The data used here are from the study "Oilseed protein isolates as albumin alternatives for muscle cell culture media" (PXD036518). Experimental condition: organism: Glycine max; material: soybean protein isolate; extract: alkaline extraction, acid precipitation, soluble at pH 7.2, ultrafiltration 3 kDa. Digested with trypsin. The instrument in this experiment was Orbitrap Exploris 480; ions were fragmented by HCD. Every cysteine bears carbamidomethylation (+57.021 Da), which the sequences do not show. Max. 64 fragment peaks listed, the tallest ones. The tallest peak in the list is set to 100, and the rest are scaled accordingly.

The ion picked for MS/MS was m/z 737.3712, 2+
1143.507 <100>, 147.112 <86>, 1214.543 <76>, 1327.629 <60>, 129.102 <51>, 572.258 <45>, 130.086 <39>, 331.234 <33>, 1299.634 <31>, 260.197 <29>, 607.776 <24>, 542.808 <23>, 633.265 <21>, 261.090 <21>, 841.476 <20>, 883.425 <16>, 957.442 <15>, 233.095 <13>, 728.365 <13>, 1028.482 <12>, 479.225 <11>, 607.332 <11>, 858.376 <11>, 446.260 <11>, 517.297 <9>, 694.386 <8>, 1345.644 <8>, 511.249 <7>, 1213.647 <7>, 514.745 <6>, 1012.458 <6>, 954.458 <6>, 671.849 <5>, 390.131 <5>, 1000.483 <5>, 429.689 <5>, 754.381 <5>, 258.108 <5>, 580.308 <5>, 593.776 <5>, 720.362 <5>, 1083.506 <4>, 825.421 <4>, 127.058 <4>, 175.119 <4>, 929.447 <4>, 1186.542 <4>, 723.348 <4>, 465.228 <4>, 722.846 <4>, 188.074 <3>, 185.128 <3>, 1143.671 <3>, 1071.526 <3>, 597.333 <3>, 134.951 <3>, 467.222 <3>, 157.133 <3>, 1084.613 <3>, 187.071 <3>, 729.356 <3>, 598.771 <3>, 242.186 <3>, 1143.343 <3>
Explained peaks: y1-H2O at 129.10 | y1-NH3 at 130.09 | y1 at 147.11 | int AL-CO at 157.13 | int AL at 185.13 | int AD at 187.07 | a2 at 233.10 | y2-H2O at 242.19 | int ADA at 258.11 | y2 at 260.20 | b2 at 261.09 | y3 at 331.23 | b3 at 390.13 | b8²⁺ at 429.69 | y4 at 446.26 | b9²⁺ at 479.23 | int PGAVAD at 511.25 | b10²⁺ at 514.75 | y5 at 517.30 | y11²⁺ at 542.81 | b11²⁺ at 572.26 | b12-H2O²⁺ at 598.77 | y12²⁺ at 607.33 | b12²⁺ at 607.78 | b5 at 633.27 | y13²⁺ at 671.85 | parent-H2O²⁺ at 728.37 | y9 at 841.48 | b8 at 858.38 | a9 at 929.45 | b9 at 957.44 | a10 at 1000.48 | b10 at 1028.48 | y11 at 1084.61 | b11 at 1143.51 | a12 at 1186.54 | y12 at 1213.65 | b12 at 1214.54 | a13 at 1299.63 | b13 at 1327.63
Candidate: MEESRPGAVADALK - 99%
Mods: none; Molecular formula: C61H104N18O22S; Error: -1.0 ppm; Intensity explained: 88%; Bond coverage: 10 of 13; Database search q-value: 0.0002